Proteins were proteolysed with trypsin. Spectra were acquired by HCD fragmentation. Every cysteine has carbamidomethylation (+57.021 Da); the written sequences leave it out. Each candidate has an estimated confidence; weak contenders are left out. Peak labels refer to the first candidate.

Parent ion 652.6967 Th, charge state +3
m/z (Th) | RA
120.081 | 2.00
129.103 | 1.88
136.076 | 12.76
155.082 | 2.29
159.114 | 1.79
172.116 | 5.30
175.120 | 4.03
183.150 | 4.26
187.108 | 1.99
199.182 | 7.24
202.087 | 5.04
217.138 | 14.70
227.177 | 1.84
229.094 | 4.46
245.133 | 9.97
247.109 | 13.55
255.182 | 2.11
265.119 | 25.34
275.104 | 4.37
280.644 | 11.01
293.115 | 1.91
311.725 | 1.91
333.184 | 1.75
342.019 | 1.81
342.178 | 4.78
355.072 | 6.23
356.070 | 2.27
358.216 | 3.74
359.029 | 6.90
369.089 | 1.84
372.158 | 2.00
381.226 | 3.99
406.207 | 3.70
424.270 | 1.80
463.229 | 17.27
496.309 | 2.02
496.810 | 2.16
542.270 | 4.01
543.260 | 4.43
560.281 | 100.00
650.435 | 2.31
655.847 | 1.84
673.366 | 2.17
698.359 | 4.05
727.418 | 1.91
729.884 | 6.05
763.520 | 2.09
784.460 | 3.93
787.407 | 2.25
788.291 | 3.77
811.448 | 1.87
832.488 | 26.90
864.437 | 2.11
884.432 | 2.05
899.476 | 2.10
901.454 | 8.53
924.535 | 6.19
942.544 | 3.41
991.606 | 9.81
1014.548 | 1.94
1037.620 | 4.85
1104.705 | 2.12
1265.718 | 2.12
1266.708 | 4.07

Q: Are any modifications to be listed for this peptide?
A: No modifications to list.

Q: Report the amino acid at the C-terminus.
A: R, that is, arginine.

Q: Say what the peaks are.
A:
y1+ +R	175.120
y4+ +SSG	406.207
y5+ +G	463.229
y6++ +P	280.644
y7+ +L	673.366
y8+ +N	787.407
y10+ +GG	901.454
y15++	727.418
y17++ +PL	832.488
b2+ +EY	293.115
b8+	942.544
y6-NH3+	543.260
y10-NH3+	884.432
b2-H2O+	275.104
b3-H2O+	372.158
b7-H2O+	811.448
b8-H2O+	924.535
b9-H2O+	1037.620
b12-H2O+	1265.718
a2+	265.119
int PG	155.082
int IL-CO	199.182
int IL	227.177
int GGN	229.094
int IGGN	342.178
int PLGR	424.270
int PLGRIL	650.435
immonium Y	136.076

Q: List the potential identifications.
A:
1. EYPLGRILIGGNLPGSSGR | 99%

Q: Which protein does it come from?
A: Protein-arginine deiminase type-3 (PADI3, Q9ULW8), residues 422 to 440.